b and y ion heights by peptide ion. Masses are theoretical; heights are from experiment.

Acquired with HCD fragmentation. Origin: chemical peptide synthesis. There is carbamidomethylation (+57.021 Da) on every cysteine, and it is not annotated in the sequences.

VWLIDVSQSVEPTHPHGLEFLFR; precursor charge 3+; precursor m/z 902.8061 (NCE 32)
175.119 136 y1
286.155 999 b2
322.187 24 y2
399.239 319 b3
509.777 17 y8++
512.323 22 b4
558.303 20 y9++
582.340 67 y4
626.833 32 y10++
627.350 66 b5
711.382 43 y5
725.883 277 y12++
790.404 62 y13++
824.466 33 y6
839.939 60 y14++
881.488 88 y7
883.455 165 y15++
947.484 62 y16++
991.000 396 y17++
1018.547 55 y8
1040.534 115 y18++
1098.048 236 y19++
1115.600 539 y9
1154.590 177 y20++
1211.132 147 y21++
1252.659 58 y10
1450.759 210 y12
1579.802 70 y13
1765.902 18 y15

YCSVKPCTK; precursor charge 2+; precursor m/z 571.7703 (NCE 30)
147.113 108 y1
248.160 82 y2
324.101 344 b2
408.191 25 y3
410.223 120 y7++
411.133 119 b3
490.239 718 y8++
505.244 763 y4
510.202 18 b4
633.339 326 y5
638.297 19 b5
732.407 182 y6
735.349 14 b6
819.439 999 y7
895.380 25 b7
979.470 156 y8
996.428 43 b8

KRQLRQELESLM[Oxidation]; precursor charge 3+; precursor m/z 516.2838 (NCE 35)
166.053 999 y1
279.137 80 y2
285.203 15 b2
341.727 18 b5++
366.169 10 y3
405.756 14 b6++
413.262 4 b3
470.278 123 b7++
526.346 5 b4
526.820 78 b8++
591.341 411 b9++
634.857 616 b10++
691.399 374 b11++

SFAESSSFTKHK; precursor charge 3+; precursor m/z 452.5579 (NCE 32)
147.113 261 y1
235.108 595 b2
284.172 477 y2
306.145 82 b3
330.695 36 y5++
374.211 77 y6++
412.267 116 y3
417.727 101 y7++
461.243 469 y8++
513.314 232 y4
525.764 310 y9++
561.283 999 y10++
634.817 52 y11++
660.383 226 y5
747.415 333 y6
834.447 275 y7
921.479 681 y8
1050.521 43 y9
1121.559 13 y10